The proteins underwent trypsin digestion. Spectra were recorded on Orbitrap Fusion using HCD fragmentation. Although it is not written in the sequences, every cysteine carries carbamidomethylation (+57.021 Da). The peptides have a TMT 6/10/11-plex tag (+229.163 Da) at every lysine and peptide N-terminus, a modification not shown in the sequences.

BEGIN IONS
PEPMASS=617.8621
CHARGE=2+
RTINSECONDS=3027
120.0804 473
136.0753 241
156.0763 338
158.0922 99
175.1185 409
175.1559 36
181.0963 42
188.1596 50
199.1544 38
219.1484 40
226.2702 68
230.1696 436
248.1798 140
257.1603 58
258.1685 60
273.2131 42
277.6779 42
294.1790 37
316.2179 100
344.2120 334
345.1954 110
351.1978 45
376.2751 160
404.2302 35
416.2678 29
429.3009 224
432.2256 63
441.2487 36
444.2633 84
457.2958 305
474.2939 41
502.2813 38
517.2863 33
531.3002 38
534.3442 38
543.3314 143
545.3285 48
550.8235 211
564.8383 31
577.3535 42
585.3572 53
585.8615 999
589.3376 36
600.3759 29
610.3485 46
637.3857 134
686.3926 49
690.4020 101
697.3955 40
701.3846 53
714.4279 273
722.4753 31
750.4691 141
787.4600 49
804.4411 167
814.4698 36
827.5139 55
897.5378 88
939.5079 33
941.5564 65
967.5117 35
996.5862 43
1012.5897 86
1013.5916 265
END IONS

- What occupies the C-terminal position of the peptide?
  Arginine (R).

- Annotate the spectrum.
  175.12 y1 +R
534.34 y4 +LFV
344.21 b1 +N
457.30 b2 +I
701.38 b4 +PM(+15.99)
814.47 b5 +L
158.09 y1-NH3
257.16 y2-NH3
404.23 y3-NH3
714.43 y6-CH4SO
827.51 y7-CH4SO
637.39 b4-CH4SO
750.47 b5-CH4SO
897.54 b6-CH4SO
316.22 a1
429.30 a2
585.86 parent-CH4SO++
120.08 imm(F)
230.17 tag ion

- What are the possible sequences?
  NIPM(+15.99)LFVR
Estimated probability: 99%
Runners-up: nothing close

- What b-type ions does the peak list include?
  b1, b2, b4 and b5.

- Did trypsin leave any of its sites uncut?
  No missed cleavages.